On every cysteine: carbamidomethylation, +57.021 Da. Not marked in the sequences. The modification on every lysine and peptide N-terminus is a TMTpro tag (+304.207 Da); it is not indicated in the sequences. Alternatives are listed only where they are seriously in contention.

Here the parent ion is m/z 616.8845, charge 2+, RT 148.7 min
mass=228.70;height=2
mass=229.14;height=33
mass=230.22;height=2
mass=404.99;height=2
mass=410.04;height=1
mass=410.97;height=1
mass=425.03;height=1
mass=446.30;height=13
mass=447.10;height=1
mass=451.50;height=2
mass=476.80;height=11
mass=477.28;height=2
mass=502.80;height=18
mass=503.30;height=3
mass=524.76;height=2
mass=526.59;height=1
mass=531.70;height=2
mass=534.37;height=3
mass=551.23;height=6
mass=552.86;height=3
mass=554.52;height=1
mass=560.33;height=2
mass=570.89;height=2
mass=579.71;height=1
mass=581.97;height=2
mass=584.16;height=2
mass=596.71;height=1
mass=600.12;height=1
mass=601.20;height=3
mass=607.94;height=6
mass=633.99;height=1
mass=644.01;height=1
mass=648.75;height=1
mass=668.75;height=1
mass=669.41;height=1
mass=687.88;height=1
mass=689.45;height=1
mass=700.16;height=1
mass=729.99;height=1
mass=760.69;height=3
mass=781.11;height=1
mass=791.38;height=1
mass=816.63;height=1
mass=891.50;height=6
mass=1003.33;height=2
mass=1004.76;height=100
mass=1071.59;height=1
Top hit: LLTQMLPL 0.98
Elemental formula: C51[13C]7H102N10[15N]2O14S
Share of listed intensity explained: 60%
Bond coverage: 4 of 7
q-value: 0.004
From protein: Retinal guanylyl cyclase 2 (Gucy2f, Q5SDA5)
Position in protein: 856-863
Species: Mus musculus
Observed mass: 1231.754 Da
Stretches of unproven order: L1-T3, P7-L8
Fragment assignments: y2 = 229.14, a2 = 503.30, y5 = 601.20, p-H2O 2+ = 607.94, b4 = 760.69, b5 = 891.50, b6 = 1004.76

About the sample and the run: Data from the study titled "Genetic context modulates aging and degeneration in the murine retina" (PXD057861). Sample source (organism): Mus musculus. Proteomics part of a multi-omics study of retinal aging across nine genetically diverse mouse strains (C57BL/6J, 129S1/SvImJ, NZO/HlLtJ, WSB/EiJ, CAST/EiJ, PWK/PhJ, NOD/ShiLtJ, A/J, BALB/cJ) at 4, 12 and 18+ months in both sexes. Retinal samples were randomized into TMTpro 16-plex multiplexes with a pooled carrier channel, so each run mixes strains and ages. The digest was prepared with trypsin. Instrument used: Orbitrap Eclipse. Fragmentation used: CID. Fragment tolerance: 0.5 m/z.